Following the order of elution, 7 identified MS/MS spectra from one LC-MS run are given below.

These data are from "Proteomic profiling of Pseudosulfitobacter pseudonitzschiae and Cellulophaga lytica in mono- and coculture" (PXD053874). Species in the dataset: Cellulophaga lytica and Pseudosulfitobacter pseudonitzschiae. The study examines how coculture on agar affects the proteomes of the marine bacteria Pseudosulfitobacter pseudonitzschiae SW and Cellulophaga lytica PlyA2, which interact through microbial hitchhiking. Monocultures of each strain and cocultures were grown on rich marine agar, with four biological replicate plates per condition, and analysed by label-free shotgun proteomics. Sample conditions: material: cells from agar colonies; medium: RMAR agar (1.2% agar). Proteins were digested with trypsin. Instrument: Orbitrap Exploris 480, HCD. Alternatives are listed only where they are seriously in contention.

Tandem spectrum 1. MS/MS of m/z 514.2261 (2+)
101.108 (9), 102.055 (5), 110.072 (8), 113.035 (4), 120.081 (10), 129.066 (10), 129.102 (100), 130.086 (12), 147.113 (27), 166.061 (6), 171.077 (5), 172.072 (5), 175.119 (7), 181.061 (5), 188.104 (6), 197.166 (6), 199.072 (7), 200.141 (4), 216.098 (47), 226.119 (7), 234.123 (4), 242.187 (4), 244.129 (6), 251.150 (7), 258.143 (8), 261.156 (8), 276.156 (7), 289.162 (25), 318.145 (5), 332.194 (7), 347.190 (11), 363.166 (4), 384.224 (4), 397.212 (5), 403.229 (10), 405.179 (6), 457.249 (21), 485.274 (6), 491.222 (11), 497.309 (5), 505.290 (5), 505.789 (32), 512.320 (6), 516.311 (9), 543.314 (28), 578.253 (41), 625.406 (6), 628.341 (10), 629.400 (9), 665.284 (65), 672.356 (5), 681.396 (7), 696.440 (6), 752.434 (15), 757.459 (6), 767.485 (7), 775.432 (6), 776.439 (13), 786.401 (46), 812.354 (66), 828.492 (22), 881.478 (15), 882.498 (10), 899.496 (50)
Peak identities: 175.12 -> y1+ +R | 289.16 -> y2+ +N | 491.22 -> y4+ +SD | 578.25 -> y5+ +S | 665.28 -> y6+ +S | 812.35 -> y7+ +F | 216.10 -> b2+ +TN | 363.17 -> b3+ +F | 199.07 -> b2-NH3+ | 188.10 -> a2+ | 120.08 -> immonium F
Proposed peptides:
  TNFSSSDNR: 99%
Likely interfering peptide: KAAQIIAANK (2+, m/z 514.32): 147.11 -> y1+ | 200.14 -> b2+ | 261.16 -> y2+ | 332.19 -> y3+ | 403.23 -> y4+ | 512.32 -> b5+ | 516.31 -> y5+ | 625.41 -> b6+ | 629.40 -> y6+ | 696.44 -> b7+ | 757.46 -> y7+ | 828.49 -> y8+

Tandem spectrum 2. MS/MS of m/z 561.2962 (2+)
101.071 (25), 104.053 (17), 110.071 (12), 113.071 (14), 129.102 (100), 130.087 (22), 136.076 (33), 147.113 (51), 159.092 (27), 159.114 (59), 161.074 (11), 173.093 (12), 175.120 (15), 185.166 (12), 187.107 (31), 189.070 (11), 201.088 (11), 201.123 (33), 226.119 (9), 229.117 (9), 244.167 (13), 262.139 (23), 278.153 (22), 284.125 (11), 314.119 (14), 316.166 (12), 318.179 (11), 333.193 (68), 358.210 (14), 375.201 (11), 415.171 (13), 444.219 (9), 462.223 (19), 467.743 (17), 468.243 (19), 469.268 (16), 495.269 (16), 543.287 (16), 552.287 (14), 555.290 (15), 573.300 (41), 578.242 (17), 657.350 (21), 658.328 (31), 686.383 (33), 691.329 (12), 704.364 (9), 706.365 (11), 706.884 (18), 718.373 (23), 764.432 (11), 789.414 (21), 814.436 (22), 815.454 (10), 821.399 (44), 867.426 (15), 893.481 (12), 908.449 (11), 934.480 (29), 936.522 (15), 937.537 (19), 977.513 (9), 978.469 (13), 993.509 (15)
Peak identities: 147.11 -> y1+ +K | 244.17 -> y2+ +P | 358.21 -> y3+ +N | 495.27 -> y4+ +H | 658.33 -> y5+ +Y | 821.40 -> y6+ +Y | 934.48 -> y7+ +I | 467.74 -> y7++ | 187.11 -> b2+ +SV | 129.10 -> y1-H2O+ | 130.09 -> y1-NH3+ | 159.11 -> a2+ | 552.29 -> prec-NH3++ | 415.17 -> YHN internal | 110.07 -> immonium H | 136.08 -> immonium Y | 468.24 -> y7++ isotope
Proposed peptides:
  SVIYYHNPK isolated at M+1: 90%
  DLETKYQPK: 5%

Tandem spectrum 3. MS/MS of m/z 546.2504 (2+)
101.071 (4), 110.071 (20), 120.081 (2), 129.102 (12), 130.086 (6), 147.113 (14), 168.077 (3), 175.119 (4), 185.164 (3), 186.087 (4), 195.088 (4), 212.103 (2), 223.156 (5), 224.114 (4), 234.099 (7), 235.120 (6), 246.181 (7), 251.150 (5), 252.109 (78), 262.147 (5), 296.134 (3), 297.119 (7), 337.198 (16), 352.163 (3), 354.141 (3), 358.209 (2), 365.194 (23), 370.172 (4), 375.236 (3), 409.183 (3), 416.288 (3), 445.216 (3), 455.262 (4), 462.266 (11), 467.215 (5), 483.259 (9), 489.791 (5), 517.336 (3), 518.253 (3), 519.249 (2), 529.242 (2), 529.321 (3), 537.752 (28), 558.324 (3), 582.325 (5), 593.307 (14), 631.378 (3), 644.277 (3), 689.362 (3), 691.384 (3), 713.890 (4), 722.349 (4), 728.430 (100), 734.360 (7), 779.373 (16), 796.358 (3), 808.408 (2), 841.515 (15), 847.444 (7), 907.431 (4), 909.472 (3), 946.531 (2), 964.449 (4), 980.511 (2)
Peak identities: 147.11 -> y1+ +K | 519.25 -> y4+ +AWD | 796.36 -> y6+ +NY | 467.22 -> y7++ +H | 296.13 -> b3+ +TGH | 644.28 -> b6+ +NYA | 129.10 -> y1-H2O+ | 130.09 -> y1-NH3+ | 110.07 -> immonium H
Proposed peptides:
  TGHNYAWDK: 90%
Likely interfering peptide: GGHIPNTGIVK (2+, m/z 546.81): 246.18 -> y2+ | 252.11 -> b3+ | 365.19 -> b4+ | 416.29 -> y4+ | 517.34 -> y5+ | 631.38 -> y6+ | 728.43 -> y7+ | 734.36 -> b8+ | 841.52 -> y8+ | 847.44 -> b9+

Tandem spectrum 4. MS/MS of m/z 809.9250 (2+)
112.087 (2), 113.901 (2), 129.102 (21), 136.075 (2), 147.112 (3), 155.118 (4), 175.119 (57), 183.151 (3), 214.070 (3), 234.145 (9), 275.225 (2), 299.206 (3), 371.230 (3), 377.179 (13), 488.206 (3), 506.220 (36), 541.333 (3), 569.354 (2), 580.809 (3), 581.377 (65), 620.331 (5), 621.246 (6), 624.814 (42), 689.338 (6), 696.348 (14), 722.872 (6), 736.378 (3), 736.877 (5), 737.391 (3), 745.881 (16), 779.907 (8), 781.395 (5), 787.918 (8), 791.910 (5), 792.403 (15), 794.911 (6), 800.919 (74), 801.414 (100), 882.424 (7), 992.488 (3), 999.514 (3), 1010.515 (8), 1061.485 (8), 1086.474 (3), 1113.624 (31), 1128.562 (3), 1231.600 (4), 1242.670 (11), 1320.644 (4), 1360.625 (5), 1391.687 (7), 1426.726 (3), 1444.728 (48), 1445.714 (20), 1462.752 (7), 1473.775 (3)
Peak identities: 175.12 -> y1+ +R | 377.18 -> y3+ +SD | 506.22 -> y4+ +E | 621.25 -> y5+ +D | 624.81 -> y11++ | 689.34 -> y12++ +E | 745.88 -> y13++ +I | 371.23 -> b3+ +KIE | 541.33 -> b5+ +GI | 1113.62 -> b10+ | 1242.67 -> b11+ +E | 1444.73 -> b13+ +SD | 722.87 -> b13++ | 488.21 -> y4-H2O+ | 1061.49 -> y9-NH3+ | 1231.60 -> y11-NH3+ | 1360.63 -> y12-NH3+ | 736.88 -> y13-H2O++ | 1426.73 -> b13-H2O+ | 800.92 -> prec-H2O++ | 801.41 -> prec-NH3++ | 112.09 -> immonium R-NH3
Proposed peptides:
  KIEGISTIRDESDR: 99%

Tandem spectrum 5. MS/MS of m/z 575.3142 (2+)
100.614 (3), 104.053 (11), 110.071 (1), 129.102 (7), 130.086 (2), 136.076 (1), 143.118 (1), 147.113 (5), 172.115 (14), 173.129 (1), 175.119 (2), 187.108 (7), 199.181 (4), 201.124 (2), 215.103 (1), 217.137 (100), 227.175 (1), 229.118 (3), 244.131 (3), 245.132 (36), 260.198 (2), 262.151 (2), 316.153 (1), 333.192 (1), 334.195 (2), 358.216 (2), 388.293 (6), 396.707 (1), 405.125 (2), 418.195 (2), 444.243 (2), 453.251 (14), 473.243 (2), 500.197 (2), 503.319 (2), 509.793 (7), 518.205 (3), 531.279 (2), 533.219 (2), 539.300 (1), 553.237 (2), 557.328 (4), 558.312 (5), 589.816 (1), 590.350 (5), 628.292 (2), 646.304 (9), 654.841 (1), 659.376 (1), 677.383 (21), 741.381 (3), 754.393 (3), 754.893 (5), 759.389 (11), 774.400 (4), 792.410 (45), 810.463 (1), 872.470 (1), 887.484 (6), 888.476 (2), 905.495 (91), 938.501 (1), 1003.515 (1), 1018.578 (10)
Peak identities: 147.11 -> y1+ +K | 260.20 -> y2+ +L | 388.29 -> y3+ +K | 503.32 -> y4+ +D | 590.35 -> y5+ +S | 677.38 -> y6+ +S | 792.41 -> y7+ +D | 396.71 -> y7++ | 905.50 -> y8+ +I | 453.25 -> y8++ | 1018.58 -> y9+ +I | 509.79 -> y9++ | 245.13 -> b2+ +MI | 358.22 -> b3+ +I | 473.24 -> b4+ +D | 1003.52 -> b9+ | 129.10 -> y1-H2O+ | 130.09 -> y1-NH3+ | 659.38 -> y6-H2O+ | 774.40 -> y7-H2O+ | 887.48 -> y8-H2O+ | 888.48 -> y8-NH3+ | 444.24 -> y8-H2O++ | 217.14 -> a2+ | 199.18 -> II-CO internal | 201.12 -> ID-CO internal | 227.18 -> II internal | 229.12 -> ID internal | 244.13 -> DK internal | 405.13 -> DSSD internal | 418.20 -> SSDK internal | 104.05 -> immonium M
Proposed peptides:
  MIIDSSDKLK: 99%

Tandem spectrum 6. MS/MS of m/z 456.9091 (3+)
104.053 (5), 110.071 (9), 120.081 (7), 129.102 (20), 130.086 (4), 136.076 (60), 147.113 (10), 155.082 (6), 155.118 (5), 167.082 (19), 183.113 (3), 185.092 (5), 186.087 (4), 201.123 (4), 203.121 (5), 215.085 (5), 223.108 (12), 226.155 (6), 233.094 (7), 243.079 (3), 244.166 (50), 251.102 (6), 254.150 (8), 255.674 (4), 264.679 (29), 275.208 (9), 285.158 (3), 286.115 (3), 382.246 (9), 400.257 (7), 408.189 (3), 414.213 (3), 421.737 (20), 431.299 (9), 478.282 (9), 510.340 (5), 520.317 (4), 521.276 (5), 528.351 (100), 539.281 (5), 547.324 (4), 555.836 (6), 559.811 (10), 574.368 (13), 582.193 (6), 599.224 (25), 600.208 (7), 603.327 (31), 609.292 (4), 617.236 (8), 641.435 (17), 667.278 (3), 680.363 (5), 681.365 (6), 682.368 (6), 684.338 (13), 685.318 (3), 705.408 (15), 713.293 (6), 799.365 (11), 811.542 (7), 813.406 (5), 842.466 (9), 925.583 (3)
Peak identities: 147.11 -> y1+ +K | 574.37 -> y5+ | 705.41 -> y6+ +M | 842.47 -> y7+ +H | 421.74 -> y7++ | 478.28 -> y8++ +L | 559.81 -> y9++ +Y | 603.33 -> y10++ +S | 251.10 -> b2+ +YS | 129.10 -> y1-H2O+ | 130.09 -> y1-NH3+ | 233.09 -> b2-H2O+ | 223.11 -> a2+ | 414.21 -> YLH internal | 104.05 -> immonium M | 110.07 -> immonium H | 136.08 -> immonium Y
Proposed peptides:
  YSYLHMGTLRK: 99%
Likely interfering peptide: EMANNGLIPGVKK (3+, m/z 457.59): 275.21 -> y2+ | 431.30 -> y4+ | 528.35 -> y5+ | 617.24 -> b6+ | 641.44 -> y6+ | 811.54 -> y8+ | 925.58 -> y9+

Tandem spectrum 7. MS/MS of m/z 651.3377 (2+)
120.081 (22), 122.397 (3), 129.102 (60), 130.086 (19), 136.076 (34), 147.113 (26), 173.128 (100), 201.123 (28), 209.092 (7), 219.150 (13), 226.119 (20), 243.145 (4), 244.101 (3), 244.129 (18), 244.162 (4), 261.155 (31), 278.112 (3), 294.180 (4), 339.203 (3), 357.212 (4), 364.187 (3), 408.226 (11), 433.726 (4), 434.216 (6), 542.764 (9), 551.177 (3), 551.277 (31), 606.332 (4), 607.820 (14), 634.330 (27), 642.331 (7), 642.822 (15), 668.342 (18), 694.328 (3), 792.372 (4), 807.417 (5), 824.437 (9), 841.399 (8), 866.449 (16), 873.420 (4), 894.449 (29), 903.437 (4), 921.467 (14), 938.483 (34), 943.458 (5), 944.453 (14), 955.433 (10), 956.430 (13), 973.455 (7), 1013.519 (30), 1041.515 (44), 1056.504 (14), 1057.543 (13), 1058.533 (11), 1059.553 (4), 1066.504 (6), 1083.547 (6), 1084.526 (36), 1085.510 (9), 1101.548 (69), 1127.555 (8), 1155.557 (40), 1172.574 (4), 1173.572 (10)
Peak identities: 147.11 -> y1+ +K | 261.16 -> y2+ +N | 408.23 -> y3+ +F | 668.34 -> y5+ +PY | 824.44 -> y6+ +R | 938.48 -> y7+ +N | 1101.55 -> y8+ +Y | 551.28 -> y8++ | 607.82 -> y9++ +L | 201.12 -> b2+ +SL | 364.19 -> b3+ +Y | 634.33 -> b5+ +NR | 894.45 -> b7+ +PY | 1041.52 -> b8+ +F | 1155.56 -> b9+ +N | 129.10 -> y1-H2O+ | 130.09 -> y1-NH3+ | 243.15 -> y2-H2O+ | 244.13 -> y2-NH3+ | 807.42 -> y6-NH3+ | 1084.53 -> y8-NH3+ | 542.76 -> y8-NH3++ | 173.13 -> a2+ | 606.33 -> a5+ | 866.45 -> a7+ | 1013.52 -> a8+ | 642.33 -> prec-H2O++ | 642.82 -> prec-NH3++ | 278.11 -> YN internal | 434.22 -> YNR internal | 120.08 -> immonium F | 136.08 -> immonium Y
Proposed peptides:
  SLYNRPYFNK: 99%